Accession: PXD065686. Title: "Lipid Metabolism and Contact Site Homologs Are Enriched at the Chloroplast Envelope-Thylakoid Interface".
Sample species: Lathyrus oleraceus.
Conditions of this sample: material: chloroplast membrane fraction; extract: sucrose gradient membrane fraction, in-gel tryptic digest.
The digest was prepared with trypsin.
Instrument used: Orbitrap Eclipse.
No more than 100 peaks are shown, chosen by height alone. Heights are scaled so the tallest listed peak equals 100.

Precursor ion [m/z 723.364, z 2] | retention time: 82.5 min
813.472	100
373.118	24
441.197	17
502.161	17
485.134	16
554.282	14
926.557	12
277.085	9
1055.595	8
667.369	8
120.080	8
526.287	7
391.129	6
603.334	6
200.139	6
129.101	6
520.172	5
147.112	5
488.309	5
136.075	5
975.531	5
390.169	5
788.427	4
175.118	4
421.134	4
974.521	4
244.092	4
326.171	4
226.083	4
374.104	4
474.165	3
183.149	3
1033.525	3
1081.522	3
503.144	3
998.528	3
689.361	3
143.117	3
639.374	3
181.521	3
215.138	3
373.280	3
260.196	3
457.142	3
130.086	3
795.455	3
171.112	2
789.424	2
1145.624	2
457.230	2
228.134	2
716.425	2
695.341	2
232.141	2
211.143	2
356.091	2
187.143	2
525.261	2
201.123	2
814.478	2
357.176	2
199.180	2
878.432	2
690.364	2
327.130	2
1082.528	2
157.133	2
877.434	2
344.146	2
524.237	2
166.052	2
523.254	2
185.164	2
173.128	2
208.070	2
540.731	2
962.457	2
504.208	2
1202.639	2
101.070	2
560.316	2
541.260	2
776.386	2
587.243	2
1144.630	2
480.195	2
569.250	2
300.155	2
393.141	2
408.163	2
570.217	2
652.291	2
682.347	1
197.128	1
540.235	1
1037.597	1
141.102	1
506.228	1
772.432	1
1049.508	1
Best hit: ENM(ox)EIPIDDILK (high, 99%)
Calculated mass: 1444.7119 Da
Share of listed intensity explained: 62%
Backbone bonds with an ion: 10 of 11
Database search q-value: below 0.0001
Organism: Pisum sativum
Measured neutral mass: 1444.713 Da
Order not fixed by the main ion series: E1-N2
Fragment ions: y1-H2O = 129.101; y1-NH3 = 130.086; y1 = 147.112; internal IP-CO = 183.149; internal IP = 211.143; b2-H2O = 226.083; b2 = 244.092; y2 = 260.196; internal M(ox)E = 277.085; internal PID = 326.171; b3-CH4SO = 327.130; internal IDD = 344.146; b3-H2O = 373.118; y3 = 373.280; b3-NH3 = 374.104; internal M(ox)EI = 390.169; b3 = 391.129; internal PIDD = 441.197; internal IDDI = 457.230; y4 = 488.309; b4-H2O = 502.161; b4-NH3 = 503.144; internal NM(ox)EI = 504.208; b4 = 520.172; internal PIDDI = 554.282; y5 = 603.334; internal PIDDIL = 667.369; y6 = 716.425; y7-H2O = 795.455; y7 = 813.472; y7 isotope = 814.478; y8 = 926.557; y9-H2O = 1037.597; y9 = 1055.595; y10 = 1202.639